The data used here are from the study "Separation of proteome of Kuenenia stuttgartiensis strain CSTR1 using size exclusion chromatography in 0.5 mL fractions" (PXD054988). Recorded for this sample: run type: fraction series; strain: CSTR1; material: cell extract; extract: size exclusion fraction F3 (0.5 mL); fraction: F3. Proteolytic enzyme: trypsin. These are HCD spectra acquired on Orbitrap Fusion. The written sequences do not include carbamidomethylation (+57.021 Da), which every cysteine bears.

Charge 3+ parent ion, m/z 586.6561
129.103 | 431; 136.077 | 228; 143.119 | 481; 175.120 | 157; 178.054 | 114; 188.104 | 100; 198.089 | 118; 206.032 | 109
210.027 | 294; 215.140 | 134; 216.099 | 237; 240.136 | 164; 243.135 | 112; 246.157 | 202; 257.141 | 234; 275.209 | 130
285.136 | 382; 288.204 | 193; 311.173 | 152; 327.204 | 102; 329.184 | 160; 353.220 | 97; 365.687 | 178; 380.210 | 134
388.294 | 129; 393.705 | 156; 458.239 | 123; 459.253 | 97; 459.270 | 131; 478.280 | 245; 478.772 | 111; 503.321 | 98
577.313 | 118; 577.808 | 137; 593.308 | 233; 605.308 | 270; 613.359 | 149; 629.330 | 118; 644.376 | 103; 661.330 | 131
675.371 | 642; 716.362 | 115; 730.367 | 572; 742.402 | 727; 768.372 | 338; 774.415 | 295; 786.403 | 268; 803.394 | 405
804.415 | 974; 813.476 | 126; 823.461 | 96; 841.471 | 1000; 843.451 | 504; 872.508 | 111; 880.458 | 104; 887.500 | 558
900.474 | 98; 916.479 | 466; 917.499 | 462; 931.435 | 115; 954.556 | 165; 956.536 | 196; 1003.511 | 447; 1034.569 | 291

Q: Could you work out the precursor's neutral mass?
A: With 1.00728 as the proton mass, (m/z − 1.00728) × 3 = 1756.946 Da.

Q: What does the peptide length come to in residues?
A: The peptide has 15 residues.

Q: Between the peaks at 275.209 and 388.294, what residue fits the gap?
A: gap=113.085; residue=leucine or isoleucine (L/I); residue mass=113.084

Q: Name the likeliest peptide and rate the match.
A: KLIEEEVIEGDDLKK (confidence 0.99)

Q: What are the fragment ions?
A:
| m/z | ion |
|---|---|
| 129.103 | y1-H2O |
| 275.209 | y2 |
| 329.184 | y6-H2O^2 |
| 388.294 | y3 |
| 393.705 | y7-H2O^2 |
| 459.253 | y8^2 |
| 503.321 | y4 |
| 613.359 | b5 |
| 675.371 | y6 |
| 742.402 | b6 |
| 786.403 | y7-H2O |
| 804.415 | y7 |
| 813.476 | a7 |
| 823.461 | b7-H2O |
| 841.471 | b7 |
| 900.474 | y8-NH3 |
| 917.499 | y8 |
| 954.556 | b8 |
Probably co-isolated: HFILSDAVNR [z=2] - y1 175.120, b2 285.136, y4 459.270, y6 661.330, y7 774.415, y8 887.500, y9 1034.569